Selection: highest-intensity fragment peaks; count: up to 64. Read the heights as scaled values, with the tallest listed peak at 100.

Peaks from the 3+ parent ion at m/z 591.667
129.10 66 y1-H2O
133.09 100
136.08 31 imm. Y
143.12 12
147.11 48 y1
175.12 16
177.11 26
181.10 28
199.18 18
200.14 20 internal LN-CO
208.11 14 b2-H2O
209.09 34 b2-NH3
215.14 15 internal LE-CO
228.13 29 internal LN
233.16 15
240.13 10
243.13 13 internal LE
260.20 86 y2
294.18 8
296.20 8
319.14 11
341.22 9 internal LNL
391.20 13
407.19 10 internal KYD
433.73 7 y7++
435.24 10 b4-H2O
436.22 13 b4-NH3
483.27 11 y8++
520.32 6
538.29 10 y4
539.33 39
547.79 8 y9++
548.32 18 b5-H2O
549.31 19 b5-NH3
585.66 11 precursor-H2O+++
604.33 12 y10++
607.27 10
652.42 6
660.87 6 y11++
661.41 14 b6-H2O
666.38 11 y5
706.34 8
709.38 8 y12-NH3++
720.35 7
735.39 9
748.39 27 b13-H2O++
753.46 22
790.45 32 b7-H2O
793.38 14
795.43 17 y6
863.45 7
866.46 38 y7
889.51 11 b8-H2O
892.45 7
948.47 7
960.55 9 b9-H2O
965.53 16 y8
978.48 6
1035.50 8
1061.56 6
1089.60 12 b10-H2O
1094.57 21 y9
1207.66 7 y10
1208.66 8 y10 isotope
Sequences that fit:
#1 QPLNLLEVAEKYDIK (confidence 99%)
Modified residues: none | Elemental formula: C81H133N19O25 | Calculated mass: 1771.9720 Da | Matched intensity: 63% | Bonds covered: 10 of 14 | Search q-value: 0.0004 | Neutral mass: 1771.979 Da | Order taken from the database: Q1-N4, Y12-D13

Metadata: Proteolysis was carried out with trypsin. Spectra were acquired on Q Exactive HF.